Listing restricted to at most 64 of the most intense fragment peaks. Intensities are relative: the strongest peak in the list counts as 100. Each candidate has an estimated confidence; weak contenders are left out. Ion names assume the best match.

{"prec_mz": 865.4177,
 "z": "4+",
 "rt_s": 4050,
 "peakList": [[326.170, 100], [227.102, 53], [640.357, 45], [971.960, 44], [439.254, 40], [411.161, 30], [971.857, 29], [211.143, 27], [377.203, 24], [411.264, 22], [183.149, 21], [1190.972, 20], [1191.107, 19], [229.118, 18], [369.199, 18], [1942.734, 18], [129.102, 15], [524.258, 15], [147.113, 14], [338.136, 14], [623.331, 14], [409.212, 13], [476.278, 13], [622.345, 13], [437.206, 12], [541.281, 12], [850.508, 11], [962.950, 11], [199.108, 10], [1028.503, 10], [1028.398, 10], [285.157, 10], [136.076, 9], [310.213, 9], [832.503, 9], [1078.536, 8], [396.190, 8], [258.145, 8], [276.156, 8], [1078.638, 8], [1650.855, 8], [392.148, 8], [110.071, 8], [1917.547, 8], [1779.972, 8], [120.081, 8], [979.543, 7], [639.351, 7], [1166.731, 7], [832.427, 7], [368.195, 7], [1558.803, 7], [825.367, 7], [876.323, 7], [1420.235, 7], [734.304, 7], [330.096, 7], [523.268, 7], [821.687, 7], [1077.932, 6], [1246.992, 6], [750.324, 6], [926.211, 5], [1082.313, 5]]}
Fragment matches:
y1 +K: 147.113
y2 +E: 276.156
y3 +T: 377.203
y4 +V: 476.278
b5: 541.281
y1-H2O: 129.102
y2-H2O: 258.145
b4-NH3: 411.161
b5-H2O: 523.268
H immonium: 110.071
Y immonium: 136.076
First choice: QQNGLVPIVEPEVIPDGDHDLEHC(cam)QYVTEK
Certainty: 0.60
Neutral mass: 3457.642 Da

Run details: The sample originates from Homo sapiens. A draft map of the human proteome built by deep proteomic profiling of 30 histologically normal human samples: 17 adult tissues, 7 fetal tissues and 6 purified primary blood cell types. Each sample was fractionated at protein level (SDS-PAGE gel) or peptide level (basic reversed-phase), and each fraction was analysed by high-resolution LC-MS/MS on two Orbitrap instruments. Conditions of this sample: clinical group: histologically normal; time: adult; material: gallbladder; extract: SDS-PAGE gel protein fractionation; method: gel fractionation, LTQ Orbitrap Elite; fraction: 16. Fragmentation type: HCD.